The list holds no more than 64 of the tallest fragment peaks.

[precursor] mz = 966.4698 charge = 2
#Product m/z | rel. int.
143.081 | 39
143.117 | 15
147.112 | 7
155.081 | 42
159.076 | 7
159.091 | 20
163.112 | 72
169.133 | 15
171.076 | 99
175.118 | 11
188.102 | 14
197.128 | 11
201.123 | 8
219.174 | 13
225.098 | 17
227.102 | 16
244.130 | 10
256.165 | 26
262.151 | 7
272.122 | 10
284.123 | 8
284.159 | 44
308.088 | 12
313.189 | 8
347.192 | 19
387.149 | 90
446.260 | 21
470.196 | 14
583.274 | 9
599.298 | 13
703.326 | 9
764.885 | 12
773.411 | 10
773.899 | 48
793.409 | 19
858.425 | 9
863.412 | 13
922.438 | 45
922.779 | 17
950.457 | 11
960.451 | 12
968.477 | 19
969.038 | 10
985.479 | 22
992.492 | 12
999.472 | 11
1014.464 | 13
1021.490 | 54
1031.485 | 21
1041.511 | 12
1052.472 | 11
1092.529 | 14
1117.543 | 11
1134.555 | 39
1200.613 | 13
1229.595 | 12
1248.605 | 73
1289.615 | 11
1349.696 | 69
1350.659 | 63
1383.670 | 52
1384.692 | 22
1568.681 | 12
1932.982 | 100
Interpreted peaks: y(1) +K = 147.112; y(3) +AE = 347.192; y(4) +V = 446.260; y(7) +AFE = 793.409; y(9) +NN = 1021.490; y(11) +NL = 1248.605; y(14)^2+ +PVT = 773.411; b(2) +K[Formyl]D = 272.122; b(3) +D = 387.149; b(5) +PV = 583.274; y(10)-17 = 1117.543; y(14)-17^2+ = 764.885; a(2) = 244.130
Interpretation: K[Formyl]DDPVTNLNNAFEVAEK
Confidence: 0.90
Calculated monoisotopic mass: 1930.9272 Da | Explained intensity: 22% | Protein match: Alpha-actinin-4 (ACTN4, O43707) | Residues: 217-233 | Species: Homo sapiens | Measured neutral mass: 1930.925 Da | Residues whose order the peaks leave open: K1-D2, P4-V5, N7-L8, A11-E13, A15-E16

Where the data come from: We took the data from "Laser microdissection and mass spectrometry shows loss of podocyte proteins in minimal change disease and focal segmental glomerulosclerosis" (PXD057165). This sample is of Homo sapiens origin. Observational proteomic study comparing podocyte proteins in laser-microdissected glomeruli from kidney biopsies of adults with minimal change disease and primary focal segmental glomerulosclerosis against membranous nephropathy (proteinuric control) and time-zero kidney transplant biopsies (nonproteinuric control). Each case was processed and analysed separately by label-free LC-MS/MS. The sample: material: kidney glomeruli (laser-microdissected, FFPE biopsy); clinical group: primary focal segmental glomerulosclerosis. Proteins were digested with trypsin. For these measurements the instrument was Q Exactive.